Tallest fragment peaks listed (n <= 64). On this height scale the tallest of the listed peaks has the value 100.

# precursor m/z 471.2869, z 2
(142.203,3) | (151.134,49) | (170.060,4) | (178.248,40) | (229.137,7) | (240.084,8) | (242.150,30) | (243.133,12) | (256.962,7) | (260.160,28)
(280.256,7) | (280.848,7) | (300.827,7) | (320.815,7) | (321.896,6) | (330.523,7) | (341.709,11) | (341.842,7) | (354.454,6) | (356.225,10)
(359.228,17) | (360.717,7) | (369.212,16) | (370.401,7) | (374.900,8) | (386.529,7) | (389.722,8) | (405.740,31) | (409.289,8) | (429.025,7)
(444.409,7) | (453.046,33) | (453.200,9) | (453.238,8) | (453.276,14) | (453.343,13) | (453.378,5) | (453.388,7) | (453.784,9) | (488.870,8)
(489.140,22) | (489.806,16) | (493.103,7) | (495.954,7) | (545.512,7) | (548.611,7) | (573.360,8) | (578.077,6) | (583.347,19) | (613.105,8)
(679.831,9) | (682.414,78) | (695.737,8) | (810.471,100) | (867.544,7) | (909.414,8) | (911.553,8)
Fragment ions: y2 at 260.16 | y3 at 359.23 | y5 at 573.36 | b4 at 369.21 | b6 at 583.35 | b7 at 682.41 | b8 at 810.47 | y2-NH3 at 243.13 | a3 at 242.15
Hits:
- APTVTLVQL, 0.90
- QIDLIVQL, 0.05
More than one peptide fits the precursor and some of the fragments.
Modifications: none; Explained intensity: 38%; Bonds covered: 4 of 8; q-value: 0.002; Protein match: Cyclic AMP-responsive element-binding protein 1 (CREB1, P16220); Residues: 50-58

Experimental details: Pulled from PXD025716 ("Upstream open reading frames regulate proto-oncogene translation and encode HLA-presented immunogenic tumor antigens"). Source organism: Homo sapiens. Sample details: material: CD34-enriched hematopoietic progenitor cells from mobilized blood; clinical group: benign (no hematological malignancy); extract: HLA class I peptides (W6/32 immunoaffinity); method: nano-LC-MS/MS, Orbitrap Fusion Lumos, CID, positive. Digestion enzyme: none used. Acquired with CID fragmentation.